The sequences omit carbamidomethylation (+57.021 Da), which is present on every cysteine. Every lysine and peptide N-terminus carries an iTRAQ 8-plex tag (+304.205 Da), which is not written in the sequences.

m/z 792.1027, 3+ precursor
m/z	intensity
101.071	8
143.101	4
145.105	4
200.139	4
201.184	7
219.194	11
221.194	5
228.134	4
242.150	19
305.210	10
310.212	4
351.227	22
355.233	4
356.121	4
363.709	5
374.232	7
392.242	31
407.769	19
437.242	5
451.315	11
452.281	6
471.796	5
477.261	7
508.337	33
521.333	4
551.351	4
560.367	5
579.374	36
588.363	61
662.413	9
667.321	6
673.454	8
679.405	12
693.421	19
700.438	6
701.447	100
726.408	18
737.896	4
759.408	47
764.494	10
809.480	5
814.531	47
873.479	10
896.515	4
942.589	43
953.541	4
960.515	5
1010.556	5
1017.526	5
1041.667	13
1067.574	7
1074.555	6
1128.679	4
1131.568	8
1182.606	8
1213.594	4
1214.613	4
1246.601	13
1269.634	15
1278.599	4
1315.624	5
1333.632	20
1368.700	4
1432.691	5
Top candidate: SPVIIQVSN[+0.9840]GGGSFM[+15.9949]AGK (firm)
Mods: deamidation on N9 and oxidation on M15
Calculated monoisotopic mass: 2373.2824 Da
Mass error: +1.6 ppm
Matched intensity: 74%
Bond coverage: 16 of 17
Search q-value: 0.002
Protein: fructose-bisphosphate aldolase (Fba3, B7G4R3)
Protein positions: 55-72
Taxon: Phaeodactylum tricornutum
Neutral mass: 2373.286 Da
Order taken from the database: P2-V3
Explained peaks:
101.071	imm Q
200.139	int. QV-CO
228.134	int. QV
242.150	int. IQ
305.210	cleaved tag
310.212	int. PVI
355.233	int. IIQ
363.709	y4^2
392.242	b1
437.242	y5^2
451.315	y1
508.337	y2
551.351	int. PVIIQ
560.367	a3
579.374	y3
588.363	b3
662.413	y4-CH4SO
667.321	y11^2
673.454	a4
701.447	b4
726.408	y4
809.480	y5-CH4SO
814.531	b5
873.479	y5
896.515	y6-CH4SO
942.589	b6
960.515	y6
1010.556	y8-CH4SO
1017.526	y7
1041.667	b7
1067.574	y9-CH4SO
1074.555	y8
1128.679	b8
1131.568	y9
1182.606	y10-CH4SO
1246.601	y10
1269.634	y11-CH4SO
1315.624	y11-H2O
1333.632	y11
1368.700	y12-CH4SO
1432.691	y12

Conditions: Sample organism: Phaeodactylum tricornutum. enzyme=trypsin. The data come from LTQ Orbitrap Velos.